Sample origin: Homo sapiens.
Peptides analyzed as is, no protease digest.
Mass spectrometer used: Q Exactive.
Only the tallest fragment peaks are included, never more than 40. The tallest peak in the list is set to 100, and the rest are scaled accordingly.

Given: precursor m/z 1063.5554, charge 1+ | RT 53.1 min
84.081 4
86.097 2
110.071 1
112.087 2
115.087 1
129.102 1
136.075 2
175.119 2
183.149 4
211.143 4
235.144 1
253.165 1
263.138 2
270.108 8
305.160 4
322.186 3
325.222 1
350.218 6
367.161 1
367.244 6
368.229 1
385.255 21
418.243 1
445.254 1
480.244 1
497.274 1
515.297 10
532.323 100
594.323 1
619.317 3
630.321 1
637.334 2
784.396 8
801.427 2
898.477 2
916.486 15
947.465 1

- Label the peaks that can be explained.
  322.186: y2 +RF; 532.323: y4 +PL; 801.427: y7 +PGD; 263.138: b2 +VY; 898.477: b8; 515.297: y4-NH3; 630.321: y5-NH3; 784.396: y7-NH3; 947.465: y8-NH3; 235.144: a2; 183.149: int PL-CO; 211.143: int PL; 270.108: int PGD; 367.161: int PGDP; 367.244: int PLR; 480.244: int PGDPL; 86.097: immonium L/I; 112.087: immonium R-NH3; 136.075: immonium Y

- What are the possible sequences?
  1. VYPGDPLRF, probability 0.99